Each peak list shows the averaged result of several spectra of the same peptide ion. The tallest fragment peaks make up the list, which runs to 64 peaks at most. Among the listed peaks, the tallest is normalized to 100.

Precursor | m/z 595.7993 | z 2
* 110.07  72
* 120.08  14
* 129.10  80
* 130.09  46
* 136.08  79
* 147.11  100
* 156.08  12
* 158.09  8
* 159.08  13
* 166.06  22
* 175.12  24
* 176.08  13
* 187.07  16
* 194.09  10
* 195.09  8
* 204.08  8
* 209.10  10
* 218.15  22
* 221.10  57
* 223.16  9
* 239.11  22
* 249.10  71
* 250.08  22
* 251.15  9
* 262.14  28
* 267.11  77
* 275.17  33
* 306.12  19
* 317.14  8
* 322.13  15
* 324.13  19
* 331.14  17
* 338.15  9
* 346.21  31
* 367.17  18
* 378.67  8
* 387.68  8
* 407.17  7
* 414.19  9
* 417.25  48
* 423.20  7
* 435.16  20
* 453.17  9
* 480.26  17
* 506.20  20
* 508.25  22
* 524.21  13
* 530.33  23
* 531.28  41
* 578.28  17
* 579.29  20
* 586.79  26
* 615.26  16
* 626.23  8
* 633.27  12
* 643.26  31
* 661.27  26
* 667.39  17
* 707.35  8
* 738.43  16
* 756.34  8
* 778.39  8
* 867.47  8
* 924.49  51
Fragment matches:
mz,ion
147.11,y1 +K
218.15,y2 +A
275.17,y3 +G
346.21,y4 +A
417.25,y5 +A
530.33,y6 +I
667.39,y7 +H
738.43,y8 +A
867.47,y9 +E
924.49,y10 +G
531.28,y11 2+ +H
267.11,b2 +EH
324.13,b3 +G
453.17,b4 +E
524.21,b5 +A
661.27,b6 +H
331.14,b6 2+
387.68,b7 2+ +I
423.20,b8 2+ +A
129.10,y1-H2O
130.09,y1-NH3
249.10,b2-H2O
306.12,b3-H2O
435.16,b4-H2O
506.20,b5-H2O
643.26,b6-H2O
322.13,b6-H2O 2+
756.34,b7-H2O
378.67,b7-H2O 2+
414.19,b8-H2O 2+
239.11,a2
633.27,a6
586.79,precursor-H2O 2+
159.08,int GE-CO
187.07,int GE
195.09,int HG
209.10,int AH
223.16,int HI-CO
251.15,int HI
338.15,int EAH
110.07,imm H
Ranking:
#1 EHGEAHIAAGAK [0.99]
Modified residues: none | Matched intensity: 71% | Cleavages seen: 11 of 11 | Organism: Escherichia coli | Order not fixed by the main ion series: none

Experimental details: Species: Escherichia coli. Spectra were acquired by HCD fragmentation.